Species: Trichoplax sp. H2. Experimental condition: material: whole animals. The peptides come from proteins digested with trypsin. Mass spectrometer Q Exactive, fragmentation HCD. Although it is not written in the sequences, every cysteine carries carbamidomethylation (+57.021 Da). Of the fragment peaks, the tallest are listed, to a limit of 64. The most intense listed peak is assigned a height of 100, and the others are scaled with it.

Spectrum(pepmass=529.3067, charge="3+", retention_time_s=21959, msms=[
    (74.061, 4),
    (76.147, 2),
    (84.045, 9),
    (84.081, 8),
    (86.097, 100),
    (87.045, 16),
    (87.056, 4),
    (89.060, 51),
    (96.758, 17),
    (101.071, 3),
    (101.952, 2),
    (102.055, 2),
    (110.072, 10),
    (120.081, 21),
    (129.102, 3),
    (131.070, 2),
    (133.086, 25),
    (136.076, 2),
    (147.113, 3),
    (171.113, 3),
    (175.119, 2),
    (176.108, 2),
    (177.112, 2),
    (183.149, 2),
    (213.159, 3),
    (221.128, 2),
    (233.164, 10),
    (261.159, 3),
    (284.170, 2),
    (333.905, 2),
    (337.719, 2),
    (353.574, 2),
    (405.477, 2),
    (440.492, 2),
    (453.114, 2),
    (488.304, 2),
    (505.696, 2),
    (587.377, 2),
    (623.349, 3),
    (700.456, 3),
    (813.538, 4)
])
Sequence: IGEATETALLVLVEK
Reliability: 0.90
Other contenders: none in contention
Mods: none
Formula: C71H124N16O24
Theoretical neutral mass: 1584.8974 Da
Precursor mass error: +0.5 ppm
Bonds covered: 6 of 14
Observed mass: 1584.898 Da
Annotated peaks:
y1 147.113
y1²⁺ 74.061
y4 488.304
y5 587.377
y6 700.456
y7 813.538
b2 171.113
y1-H2O 129.102
imm(E-H2O) 84.045
imm(K-NH3) 84.081
imm(L/I) 86.097
imm(E) 102.055